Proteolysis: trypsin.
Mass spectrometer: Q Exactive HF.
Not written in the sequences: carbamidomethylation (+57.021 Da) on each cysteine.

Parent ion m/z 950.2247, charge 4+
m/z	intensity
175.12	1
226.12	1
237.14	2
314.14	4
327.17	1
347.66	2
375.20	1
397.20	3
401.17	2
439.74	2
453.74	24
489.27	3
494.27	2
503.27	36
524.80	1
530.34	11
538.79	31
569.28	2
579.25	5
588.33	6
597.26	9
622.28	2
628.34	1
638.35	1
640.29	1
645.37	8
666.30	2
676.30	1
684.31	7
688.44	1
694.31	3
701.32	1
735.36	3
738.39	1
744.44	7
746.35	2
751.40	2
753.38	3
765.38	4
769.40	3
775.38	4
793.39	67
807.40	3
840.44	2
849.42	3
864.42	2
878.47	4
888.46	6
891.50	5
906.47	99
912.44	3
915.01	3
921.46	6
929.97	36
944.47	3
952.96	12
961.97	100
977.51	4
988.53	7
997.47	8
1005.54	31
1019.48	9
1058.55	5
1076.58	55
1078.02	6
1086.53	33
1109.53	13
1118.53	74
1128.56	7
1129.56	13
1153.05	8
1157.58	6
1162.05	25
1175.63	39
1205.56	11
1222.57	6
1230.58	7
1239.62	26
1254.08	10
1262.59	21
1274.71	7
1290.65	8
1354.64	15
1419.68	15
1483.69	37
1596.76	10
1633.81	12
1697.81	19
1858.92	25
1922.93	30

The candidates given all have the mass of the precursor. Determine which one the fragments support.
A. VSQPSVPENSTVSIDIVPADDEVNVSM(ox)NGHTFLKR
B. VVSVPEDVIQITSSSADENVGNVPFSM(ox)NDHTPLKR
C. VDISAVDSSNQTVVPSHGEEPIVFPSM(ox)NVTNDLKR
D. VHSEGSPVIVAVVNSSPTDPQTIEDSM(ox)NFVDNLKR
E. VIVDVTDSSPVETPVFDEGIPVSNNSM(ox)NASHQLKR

Answer: D
Matching b and y ions: 3 for A, 1 for B, 7 for C, 34 for D and 3 for E.

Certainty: 0.98
Fragment ions:
  175.12 y1+
  226.12 int PQ
  237.14 b2+
  314.14 int PTD
  327.17 int PQT
  347.66 b7++
  397.20 b8++
  401.17 int SPTD
  453.74 b9++
  494.27 b10-H2O++
  503.27 b10++
  530.34 y4+
  538.79 b11++
  579.25 b6-H2O+
  588.33 b12++
  597.26 b6+
  628.34 y5-NH3+
  640.29 int PTDPQT
  645.37 y5+
  676.30 b7-H2O+
  694.31 b7+
  738.39 b15++
  744.44 y6+
  775.38 b8-H2O+
  793.39 b8+
  849.42 y14++
  878.47 a9+
  888.46 b9-H2O+
  891.50 y7+
  906.47 b9+
  929.97 b19-NH3++
  952.96 y16-H2O++
  961.97 y16++
  988.53 y8-NH3+
  1005.54 b10+
  1019.48 y17++
  1058.55 b11-H2O+
  1076.58 b11+
  1086.53 y19-CH4SO++
  1109.53 y19-H2O++
  1118.53 y19++
  1153.05 y20-H2O++
  1162.05 y20++
  1175.63 b12+
  1205.56 y21++
  1230.58 y22-CH4SO++
  1239.62 y10+
  1254.08 y22-NH3++
  1262.59 y22++
  1274.71 b13+
  1290.65 y11-CH4SO+
  1354.64 y11+
  1419.68 y12-CH4SO+
  1483.69 y12+
  1596.76 y13+
  1697.81 y14+
  1858.92 b19-NH3+
  1922.93 y16+